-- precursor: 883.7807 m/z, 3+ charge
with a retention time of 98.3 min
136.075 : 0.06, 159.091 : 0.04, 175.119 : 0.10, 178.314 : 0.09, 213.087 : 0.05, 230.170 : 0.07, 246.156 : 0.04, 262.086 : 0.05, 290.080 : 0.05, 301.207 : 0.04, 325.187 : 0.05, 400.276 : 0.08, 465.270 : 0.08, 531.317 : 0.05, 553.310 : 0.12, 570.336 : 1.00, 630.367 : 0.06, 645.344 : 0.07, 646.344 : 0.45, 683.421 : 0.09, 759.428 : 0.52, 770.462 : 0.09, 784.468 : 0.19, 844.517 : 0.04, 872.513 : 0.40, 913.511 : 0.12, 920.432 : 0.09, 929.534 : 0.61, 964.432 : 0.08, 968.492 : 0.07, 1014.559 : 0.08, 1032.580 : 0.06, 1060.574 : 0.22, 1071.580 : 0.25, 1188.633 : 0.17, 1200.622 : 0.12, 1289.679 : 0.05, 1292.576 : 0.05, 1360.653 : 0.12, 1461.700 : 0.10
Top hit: (tmt)-AVMDLLGMQTC(cam)EGTETIPLNAR
Confidence in the match: 0.99
Modified residues: a TMT 6/10/11-plex tag on the N-terminus and carbamidomethylation on C11
Error: +1.1 ppm
Backbone bonds with an ion: 19 of 21
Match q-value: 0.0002
Measured neutral mass: 2648.320 Da
Residues the ladder does not order: P18-N20
Marked peaks: 570.336 is y5 | 929.534 is b7 | 759.428 is b5 | 646.344 is b4 | 872.513 is b6 | 1071.580 is y10 | 1060.574 is b8 | 784.468 is y7 | 1188.633 is b9 | 913.511 is y8 | 553.310 is y5-NH3 | 1200.622 is y11 | 1360.653 is y12 | 175.119 is y1 | 1461.700 is y13 | 683.421 is y6 | 1014.559 is y9 | 400.276 is b2 | 230.170 is whole tag | 1032.580 is a8 | 1289.679 is b10 | 531.317 is b3 | 290.080 is int(C(cam)E) | 262.086 is int(TC(cam)) | 325.187 is int(PLN) | 246.156 is y2 | 301.207 is b1 | 844.517 is a6

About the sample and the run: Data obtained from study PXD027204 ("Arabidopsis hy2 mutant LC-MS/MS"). The sample material stems from Arabidopsis thaliana. Experimental condition: strain: Col-4; material: seedlings; genotype: wild type; medium: half-strength Murashige and Skoog, 1% sucrose, agar; fraction: 5. Enzyme: trypsin. Precursors were fragmented using HCD; instrument: Orbitrap Fusion Lumos.